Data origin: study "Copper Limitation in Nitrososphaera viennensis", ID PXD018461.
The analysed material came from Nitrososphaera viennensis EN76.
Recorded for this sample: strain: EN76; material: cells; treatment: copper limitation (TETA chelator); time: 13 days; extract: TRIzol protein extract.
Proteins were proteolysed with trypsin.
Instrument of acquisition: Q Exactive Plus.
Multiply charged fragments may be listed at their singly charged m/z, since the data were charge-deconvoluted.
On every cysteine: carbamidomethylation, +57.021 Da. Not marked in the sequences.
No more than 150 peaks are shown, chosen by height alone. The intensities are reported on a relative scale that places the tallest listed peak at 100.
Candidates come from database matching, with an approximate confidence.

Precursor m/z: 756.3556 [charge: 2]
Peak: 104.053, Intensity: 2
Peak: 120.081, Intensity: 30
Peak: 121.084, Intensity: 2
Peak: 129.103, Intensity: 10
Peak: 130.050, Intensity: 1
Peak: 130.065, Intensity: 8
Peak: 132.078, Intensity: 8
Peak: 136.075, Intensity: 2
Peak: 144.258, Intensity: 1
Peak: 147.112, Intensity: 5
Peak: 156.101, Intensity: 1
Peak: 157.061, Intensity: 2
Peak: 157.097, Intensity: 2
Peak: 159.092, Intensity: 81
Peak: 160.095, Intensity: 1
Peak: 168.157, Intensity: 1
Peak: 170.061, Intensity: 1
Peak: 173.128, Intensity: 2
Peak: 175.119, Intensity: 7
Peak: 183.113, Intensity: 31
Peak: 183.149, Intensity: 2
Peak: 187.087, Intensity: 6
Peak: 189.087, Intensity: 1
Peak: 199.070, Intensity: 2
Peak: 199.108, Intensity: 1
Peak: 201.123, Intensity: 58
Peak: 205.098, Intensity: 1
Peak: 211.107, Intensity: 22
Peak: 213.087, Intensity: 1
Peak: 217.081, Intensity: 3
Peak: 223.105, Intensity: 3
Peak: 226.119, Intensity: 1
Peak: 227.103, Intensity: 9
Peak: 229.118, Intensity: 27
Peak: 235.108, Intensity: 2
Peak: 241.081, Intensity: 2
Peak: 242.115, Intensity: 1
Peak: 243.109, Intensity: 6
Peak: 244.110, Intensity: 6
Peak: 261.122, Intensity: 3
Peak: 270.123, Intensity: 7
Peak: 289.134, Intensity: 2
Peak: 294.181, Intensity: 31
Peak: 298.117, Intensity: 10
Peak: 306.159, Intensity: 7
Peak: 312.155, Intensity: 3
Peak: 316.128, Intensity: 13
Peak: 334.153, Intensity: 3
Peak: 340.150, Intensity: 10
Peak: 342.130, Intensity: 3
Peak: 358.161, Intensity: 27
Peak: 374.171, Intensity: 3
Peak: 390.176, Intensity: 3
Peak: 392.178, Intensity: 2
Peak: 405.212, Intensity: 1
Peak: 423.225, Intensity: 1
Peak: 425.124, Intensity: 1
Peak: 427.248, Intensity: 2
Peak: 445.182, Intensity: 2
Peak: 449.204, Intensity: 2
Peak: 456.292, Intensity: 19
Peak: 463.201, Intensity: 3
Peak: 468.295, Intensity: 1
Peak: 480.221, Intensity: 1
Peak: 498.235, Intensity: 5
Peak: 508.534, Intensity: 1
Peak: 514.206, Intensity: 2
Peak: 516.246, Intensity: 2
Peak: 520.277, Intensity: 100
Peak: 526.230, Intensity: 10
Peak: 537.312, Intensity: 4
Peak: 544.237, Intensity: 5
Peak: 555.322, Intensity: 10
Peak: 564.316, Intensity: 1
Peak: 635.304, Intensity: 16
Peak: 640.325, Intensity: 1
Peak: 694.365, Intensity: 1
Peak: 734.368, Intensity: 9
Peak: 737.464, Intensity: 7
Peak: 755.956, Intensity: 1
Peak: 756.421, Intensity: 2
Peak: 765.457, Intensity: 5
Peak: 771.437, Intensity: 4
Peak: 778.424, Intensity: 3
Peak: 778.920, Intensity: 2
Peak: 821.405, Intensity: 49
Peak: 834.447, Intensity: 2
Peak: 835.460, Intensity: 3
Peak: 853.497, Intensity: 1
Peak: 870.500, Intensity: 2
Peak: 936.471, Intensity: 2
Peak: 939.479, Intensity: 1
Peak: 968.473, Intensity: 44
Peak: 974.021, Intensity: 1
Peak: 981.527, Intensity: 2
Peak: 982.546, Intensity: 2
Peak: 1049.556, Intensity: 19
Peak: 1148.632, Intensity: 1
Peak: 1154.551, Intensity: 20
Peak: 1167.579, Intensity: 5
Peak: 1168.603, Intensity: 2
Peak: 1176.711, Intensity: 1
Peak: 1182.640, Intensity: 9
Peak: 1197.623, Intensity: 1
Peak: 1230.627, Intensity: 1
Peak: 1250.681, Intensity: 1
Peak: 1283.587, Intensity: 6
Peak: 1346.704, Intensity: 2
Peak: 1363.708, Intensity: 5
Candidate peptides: {"EVEWFSVDPEFK": "high"}
Formula: C72H98N14O22 | Calculated monoisotopic mass: 1510.6980 Da | Precursor error: -0.9 ppm | Precursor neutral mass: 1510.697 Da
Fragment ions:
120.081  immonium F
121.084  immonium F iso1
129.103  y1-H2O
147.112  y1
159.092  immonium W
160.095  immonium W iso1
199.108  PE-CO internal
201.123  a2
211.107  b2-H2O
213.087  DP internal
227.103  PE internal
229.118  b2
235.108  FS internal
294.181  y2
298.117  EW-H2O internal
306.159  WF-CO internal
312.155  VDP internal
316.128  EW internal
334.153  WF internal
340.150  b3-H2O
342.130  DPE internal
358.161  b3
374.171  PEF internal
405.212  y3-H2O
423.225  y3
449.204  FSVD internal
463.201  EWF internal
516.246  a4
520.277  y4
526.230  b4-H2O
544.237  b4
635.304  y5
734.368  y6
821.405  y7
968.473  y8
1154.551  y9
1283.587  y10